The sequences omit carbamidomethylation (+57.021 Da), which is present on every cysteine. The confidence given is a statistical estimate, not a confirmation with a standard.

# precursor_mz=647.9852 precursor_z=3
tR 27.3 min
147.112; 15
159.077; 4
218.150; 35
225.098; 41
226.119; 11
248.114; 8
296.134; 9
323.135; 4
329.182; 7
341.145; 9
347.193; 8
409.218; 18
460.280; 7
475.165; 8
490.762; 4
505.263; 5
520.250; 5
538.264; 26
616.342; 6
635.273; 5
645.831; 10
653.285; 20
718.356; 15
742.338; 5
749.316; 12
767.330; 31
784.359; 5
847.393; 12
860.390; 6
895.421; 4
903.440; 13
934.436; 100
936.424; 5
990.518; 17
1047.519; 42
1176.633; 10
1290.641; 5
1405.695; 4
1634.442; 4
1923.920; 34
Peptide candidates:
#1 HSALEN(+0.98)NKLSEEELEAK	leaning, 75%
#2 HSALENN(+0.98)KLSEEELEAK	doubtful, 20%
Explained peaks for the first candidate:
m/z 934.44: y8
m/z 1047.52: y9
m/z 225.10: b2
m/z 218.15: y2
m/z 767.33: b7
m/z 538.26: b5
m/z 653.29: b6
m/z 409.22: b4
m/z 147.11: y1
m/z 718.36: y6
m/z 847.39: y7
m/z 749.32: b7-H2O
m/z 296.13: b3
m/z 475.17: SEEE internal
m/z 347.19: y3
m/z 460.28: y4
m/z 329.18: y3-H2O
m/z 520.25: b5-H2O
m/z 635.27: b6-H2O
m/z 895.42: b8
m/z 159.08: SA internal

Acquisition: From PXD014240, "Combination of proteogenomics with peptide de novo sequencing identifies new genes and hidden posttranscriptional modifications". Material from Sordaria macrospora was analysed. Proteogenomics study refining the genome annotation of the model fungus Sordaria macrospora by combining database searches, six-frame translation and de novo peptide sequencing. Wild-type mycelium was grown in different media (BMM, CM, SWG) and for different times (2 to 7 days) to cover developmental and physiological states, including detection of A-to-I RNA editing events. Sample details: strain: R19027 (wild type); genotype: wild type; genome: PRJNA391581; material: mycelium; time: 7 days; medium: BMM liquid medium; method: trypsin digestion, pH 8. The peptides result from digestion with trypsin.